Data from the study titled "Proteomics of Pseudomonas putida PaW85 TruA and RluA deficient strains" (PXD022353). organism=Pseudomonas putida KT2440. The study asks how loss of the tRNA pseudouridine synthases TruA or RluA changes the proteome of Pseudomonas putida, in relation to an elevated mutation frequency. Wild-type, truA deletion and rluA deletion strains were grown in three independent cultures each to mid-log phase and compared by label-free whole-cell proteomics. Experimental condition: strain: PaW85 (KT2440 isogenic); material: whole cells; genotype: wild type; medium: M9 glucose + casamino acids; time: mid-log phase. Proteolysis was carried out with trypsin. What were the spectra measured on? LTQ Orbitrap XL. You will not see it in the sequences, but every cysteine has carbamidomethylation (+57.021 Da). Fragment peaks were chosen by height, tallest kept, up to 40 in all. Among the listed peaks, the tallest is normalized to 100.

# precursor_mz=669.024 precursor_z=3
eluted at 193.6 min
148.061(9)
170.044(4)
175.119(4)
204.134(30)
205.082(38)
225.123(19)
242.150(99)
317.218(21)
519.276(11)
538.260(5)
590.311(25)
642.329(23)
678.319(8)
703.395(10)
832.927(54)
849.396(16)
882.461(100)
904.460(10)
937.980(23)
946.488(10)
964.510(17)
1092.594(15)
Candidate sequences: {"IQVSEQEVKNFLASDLGK": 0.99}
PTMs: none
Calculated monoisotopic mass: 2004.0528 Da
Cleavages seen: 10 of 17
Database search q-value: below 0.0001
Protein match: Chaperone SurA (surA, Q88QT4)
Position in protein: 143-160
Precursor neutral mass: 2004.050 Da
Peak assignments: 882.461 -> y16²⁺, 242.150 -> b2, 832.927 -> y15²⁺, 204.134 -> y2, 590.311 -> y6, 937.980 -> y17-NH3²⁺, 317.218 -> y3, 225.123 -> b2-NH3, 964.510 -> y9, 1092.594 -> y10, 519.276 -> y5, 946.488 -> y17²⁺, 703.395 -> y7